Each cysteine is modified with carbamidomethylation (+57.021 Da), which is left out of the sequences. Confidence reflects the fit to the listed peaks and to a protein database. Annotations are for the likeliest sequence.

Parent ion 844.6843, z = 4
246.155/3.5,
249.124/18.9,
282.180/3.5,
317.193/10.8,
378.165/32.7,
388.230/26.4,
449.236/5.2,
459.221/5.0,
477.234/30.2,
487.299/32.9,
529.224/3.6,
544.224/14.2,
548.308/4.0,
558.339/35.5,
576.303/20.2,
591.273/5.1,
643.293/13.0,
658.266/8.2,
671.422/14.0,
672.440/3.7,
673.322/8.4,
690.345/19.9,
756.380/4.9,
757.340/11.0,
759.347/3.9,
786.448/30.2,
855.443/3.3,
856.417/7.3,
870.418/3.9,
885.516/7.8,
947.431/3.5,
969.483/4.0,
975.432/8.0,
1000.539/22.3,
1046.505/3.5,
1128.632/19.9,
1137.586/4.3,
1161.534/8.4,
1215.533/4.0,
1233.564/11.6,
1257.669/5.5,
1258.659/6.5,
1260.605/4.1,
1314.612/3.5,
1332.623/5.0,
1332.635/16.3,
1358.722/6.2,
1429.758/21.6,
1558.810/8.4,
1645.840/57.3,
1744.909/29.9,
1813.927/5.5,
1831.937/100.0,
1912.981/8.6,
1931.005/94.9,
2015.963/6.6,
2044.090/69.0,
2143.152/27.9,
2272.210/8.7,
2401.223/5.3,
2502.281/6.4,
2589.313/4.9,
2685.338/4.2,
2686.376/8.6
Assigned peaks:
y2 246.155
y3 317.193
y4 388.230
y5 487.299
y6 558.339
y7 671.422
y8 786.448
y9 885.516
y10 1000.539
y11 1128.632
y12 1257.669
y13 1358.722
y14 1429.758
y15 1558.810
y16 1645.840
y17 1744.909
y18 1831.937
y19 1931.005
y20 2044.090
y21 2143.152
y22 2272.210
y23 2401.223
y24 2502.281
y25 2589.313
y26 2686.376
b2 249.124
b3 378.165
b4 477.234
b5 576.303
b6 690.345
b11 1233.564
b12 1332.635
y18-H2O 1813.927
y19-H2O 1912.981
b4-H2O 459.221
b6-NH3 673.322
b8-H2O 856.417
b12-H2O 1314.612
a4 449.236
a5 548.308
internal-PSTEE 544.224
internal-PSTEEV 643.293
Leading candidate: TFEVVNPSTEEVIVSVSEATEKDVDIAVAAAR [high, 99%]
Modified residues: none | Elemental formula: C146H239N37O54 | Theoretical neutral mass: 3374.7093 Da | Intensity explained: 89% | Backbone bonds with an ion: 29 of 31 | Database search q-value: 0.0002 | Taxon: Verticillium dahliae

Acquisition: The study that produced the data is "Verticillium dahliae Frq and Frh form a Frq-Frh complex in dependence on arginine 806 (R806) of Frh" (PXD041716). Species: Verticillium dahliae JR2. The sample: strain: JR2; material: mycelium; medium: simulated xylem medium; time: 2 days; extract: GFP pull-down eluate. The peptides come from proteins digested with trypsin. The peptides were measured on Q Exactive HF. The software merged each recognised isotope cluster into one peak at charge 1.